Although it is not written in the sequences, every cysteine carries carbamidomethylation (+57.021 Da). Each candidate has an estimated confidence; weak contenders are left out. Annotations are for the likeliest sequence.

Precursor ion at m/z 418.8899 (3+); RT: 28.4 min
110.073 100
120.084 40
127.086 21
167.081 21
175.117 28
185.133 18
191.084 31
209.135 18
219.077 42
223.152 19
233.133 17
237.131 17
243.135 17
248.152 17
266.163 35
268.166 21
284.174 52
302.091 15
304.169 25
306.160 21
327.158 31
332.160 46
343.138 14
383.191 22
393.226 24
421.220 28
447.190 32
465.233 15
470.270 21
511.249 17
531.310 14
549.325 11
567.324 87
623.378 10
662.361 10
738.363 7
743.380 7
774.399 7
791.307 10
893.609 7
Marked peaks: {"y2": 284.174, "y4": 470.270, "y5": 567.324, "b2": 219.077, "b3": 332.160, "b4": 447.190, "y5-H2O": 549.325, "b3-CH4SO": 268.166, "b4-CH4SO": 383.191, "b5-CH4SO": 511.249, "a2": 191.084, "a3": 304.169, "PSVH internal": 421.220, "immonium H": 110.073}
Peptide: M(ox)ALDQIPSVHK (prob. 98%)
PTMs: oxidation on M1 | Calculated mass: 1253.6438 Da | Intensity explained: 54% | Backbone bonds with an ion: 6 of 10 | Measured neutral mass: 1253.648 Da | Residues whose order the peaks leave open: M1-A2, Q5-I6, S8-V9, H10-K11

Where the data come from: Sample organism: Mus musculus. Sample conditions: material: testis; genotype: PRSS37-EGFP knock-in heterozygous; extract: anti-GFP immunoprecipitation. The digestion used trypsin. MS instrument: TripleTOF 5600.